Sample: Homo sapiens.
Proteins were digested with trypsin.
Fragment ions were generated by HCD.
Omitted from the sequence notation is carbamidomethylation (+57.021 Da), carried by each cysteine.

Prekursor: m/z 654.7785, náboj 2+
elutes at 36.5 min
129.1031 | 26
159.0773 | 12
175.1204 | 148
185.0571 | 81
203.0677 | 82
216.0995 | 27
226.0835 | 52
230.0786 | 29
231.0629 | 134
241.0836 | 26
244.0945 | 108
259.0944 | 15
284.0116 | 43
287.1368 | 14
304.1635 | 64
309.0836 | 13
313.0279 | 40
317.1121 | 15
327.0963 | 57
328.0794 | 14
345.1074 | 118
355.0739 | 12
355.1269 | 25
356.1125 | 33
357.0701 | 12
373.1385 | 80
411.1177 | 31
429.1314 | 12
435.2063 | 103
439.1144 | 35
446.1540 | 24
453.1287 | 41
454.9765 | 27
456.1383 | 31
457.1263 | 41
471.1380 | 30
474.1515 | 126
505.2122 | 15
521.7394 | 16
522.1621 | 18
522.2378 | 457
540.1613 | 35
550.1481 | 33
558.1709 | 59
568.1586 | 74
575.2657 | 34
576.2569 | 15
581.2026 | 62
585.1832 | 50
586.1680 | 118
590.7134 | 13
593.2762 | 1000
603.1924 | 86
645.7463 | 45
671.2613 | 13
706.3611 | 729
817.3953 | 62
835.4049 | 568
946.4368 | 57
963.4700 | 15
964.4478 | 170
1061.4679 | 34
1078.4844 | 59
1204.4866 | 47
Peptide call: DDNQ[+0.9840]EIASMER
Chance of being right: 99%
Monoisotopic mass: 1307.5300 Da
Error: +9.5 ppm
Intensity explained: 84%
From protein: Intraflagellar transport protein 74 homolog (IFT74, Q96LB3)
Species: Homo sapiens
Matched peaks: 159.08: internal-AS, 175.12: y1, 203.07: a2, 216.10: internal-NQ[+0.9840]-CO, 230.08: internal-DN, 231.06: b2, 241.08: internal-Q[+0.9840]E-H2O, 244.09: internal-NQ[+0.9840], 259.09: internal-Q[+0.9840]E, 287.14: y2-NH3, 304.16: y2, 317.11: a3, 327.10: b3-H2O, 328.08: b3-NH3, 345.11: b3, 355.13: internal-NQ[+0.9840]E-H2O, 373.14: internal-NQ[+0.9840]E, 435.21: y3, 446.15: a4, 456.14: b4-H2O, 457.13: b4-NH3, 474.15: b4, 505.21: y4-NH3, 522.24: y4, 575.27: y5-H2O, 585.18: b5-H2O, 586.17: b5-NH3, 593.28: y5, 603.19: b5, 706.36: y6, 817.40: y7-H2O, 835.40: y7, 946.44: y8-H2O, 964.45: y8, 1061.47: y9-NH3, 1078.48: y9